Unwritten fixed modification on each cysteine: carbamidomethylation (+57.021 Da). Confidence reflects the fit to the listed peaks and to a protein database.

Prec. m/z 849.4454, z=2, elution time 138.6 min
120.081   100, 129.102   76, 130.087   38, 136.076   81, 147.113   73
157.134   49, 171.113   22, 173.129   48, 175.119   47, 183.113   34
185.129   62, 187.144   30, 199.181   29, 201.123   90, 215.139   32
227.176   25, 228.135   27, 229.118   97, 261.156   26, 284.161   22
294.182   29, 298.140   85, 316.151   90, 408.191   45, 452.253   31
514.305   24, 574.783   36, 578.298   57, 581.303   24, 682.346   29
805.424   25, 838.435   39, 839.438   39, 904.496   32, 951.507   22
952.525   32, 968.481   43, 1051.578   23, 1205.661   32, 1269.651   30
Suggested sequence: LN[+0.9840]SISTLYNIGLM[+15.9949]NK
How sure: 98%
Molecular formula: C74H124N18O25S | Calculated mass: 1696.8706 Da | Precursor mass error: +3.3 ppm | Bonds covered: 9 of 14 | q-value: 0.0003 | From protein: DUF19 domain-containing protein (CELE_F55B11.2, O17891) | Organism: Caenorhabditis elegans | Measured neutral mass: 1696.876 Da | Residues the ladder does not order: L1-N2, S5-L7, N9-I10, G11-L12
Fragment assignments:
y1 147.113
y2 261.156
y3 408.191
y5 578.298
y7 805.424
y8 968.481
y11 1269.651
b2 229.118
b3 316.151
y1-H2O 129.102
y1-NH3 130.087
y11-CH4SO 1205.661
b3-H2O 298.140
a2 201.123
int. IG 171.113
int. TL-CO 187.144
int. TL 215.139
int. NI 228.135
imm(Y) 136.076

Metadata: Species in the dataset: Caenorhabditis elegans and Homo sapiens. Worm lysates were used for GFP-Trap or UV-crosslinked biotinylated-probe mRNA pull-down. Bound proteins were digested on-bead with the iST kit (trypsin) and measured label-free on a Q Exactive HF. Enzyme: trypsin. How were the spectra acquired? On Q Exactive HF, using HCD.